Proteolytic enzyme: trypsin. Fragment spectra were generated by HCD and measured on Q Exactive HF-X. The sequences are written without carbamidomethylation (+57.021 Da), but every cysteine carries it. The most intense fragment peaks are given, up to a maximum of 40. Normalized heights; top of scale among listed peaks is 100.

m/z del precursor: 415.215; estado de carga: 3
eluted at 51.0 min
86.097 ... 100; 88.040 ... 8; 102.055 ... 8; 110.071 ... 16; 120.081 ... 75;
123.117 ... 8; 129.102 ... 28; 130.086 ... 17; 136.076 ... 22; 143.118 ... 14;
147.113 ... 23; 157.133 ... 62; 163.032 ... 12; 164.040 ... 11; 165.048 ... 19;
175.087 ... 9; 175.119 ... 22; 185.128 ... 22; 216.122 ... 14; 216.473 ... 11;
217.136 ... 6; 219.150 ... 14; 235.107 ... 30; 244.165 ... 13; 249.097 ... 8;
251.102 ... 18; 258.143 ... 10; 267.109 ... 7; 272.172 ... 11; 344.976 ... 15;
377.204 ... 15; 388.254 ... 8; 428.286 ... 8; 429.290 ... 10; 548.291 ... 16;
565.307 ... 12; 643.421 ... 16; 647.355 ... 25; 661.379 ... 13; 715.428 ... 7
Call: DFEHVEVLQK [probable, 90%]
PTMs: none | Calculated mass: 1242.6245 Da | Explained intensity: 47% | Bonds covered: 4 of 9 | Order taken from the database: D1-H4, V5-E6, L8-Q9
Marked peaks: 86.097 -> imm. L/I, 88.040 -> a1, 102.055 -> imm. E, 110.071 -> imm. H, 120.081 -> imm. F, 129.102 -> y1-H2O, 130.086 -> y1-NH3, 147.113 -> y1, 235.107 -> a2, 244.165 -> y4 2+, 249.097 -> internal EH-H2O, 258.143 -> y2-NH3, 267.109 -> internal EH, 388.254 -> y3, 715.428 -> y6